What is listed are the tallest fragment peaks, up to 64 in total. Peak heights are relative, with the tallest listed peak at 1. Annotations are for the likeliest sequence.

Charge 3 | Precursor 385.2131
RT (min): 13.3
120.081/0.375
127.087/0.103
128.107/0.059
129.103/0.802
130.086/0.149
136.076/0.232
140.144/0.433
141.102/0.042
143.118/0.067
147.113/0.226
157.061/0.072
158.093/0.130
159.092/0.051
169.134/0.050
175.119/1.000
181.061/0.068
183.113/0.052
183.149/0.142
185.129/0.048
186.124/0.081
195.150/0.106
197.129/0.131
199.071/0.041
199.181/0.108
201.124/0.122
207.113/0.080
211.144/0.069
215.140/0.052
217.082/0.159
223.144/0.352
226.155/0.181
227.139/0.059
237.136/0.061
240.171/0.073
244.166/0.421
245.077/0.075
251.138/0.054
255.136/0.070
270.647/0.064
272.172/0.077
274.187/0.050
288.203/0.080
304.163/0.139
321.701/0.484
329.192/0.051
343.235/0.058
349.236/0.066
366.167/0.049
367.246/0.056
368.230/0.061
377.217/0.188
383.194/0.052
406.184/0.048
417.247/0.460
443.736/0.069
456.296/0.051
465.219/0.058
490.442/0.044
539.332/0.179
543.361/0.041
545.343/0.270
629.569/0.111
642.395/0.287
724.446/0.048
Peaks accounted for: 175.119 is y1 +R | 304.163 is y2 +E | 417.247 is y3 +L | 545.343 is y4 +K | 642.395 is y5 +P | 321.701 is y5++ | 443.736 is y7++ +DE | 383.194 is b3 +[+26.0157]-QLD | 158.093 is y1-NH3 | 377.217 is y6-H2O++ | 251.138 is b2-NH3 | 366.167 is b3-NH3 | 127.087 is a1 | 240.171 is a2
Proposed peptide: [+26.0157]-QLDEPKLER 80%

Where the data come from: The sample was sourced from Homo sapiens. Sample conditions: strain: Panc-1; material: pancreatic ductal adenocarcinoma cells; treatment: pull-down with bait Flag-PAI-1; extract: anti-Flag immunoprecipitate. Proteolysis: trypsin. Fragment spectra were generated by HCD and measured on Q Exactive Plus.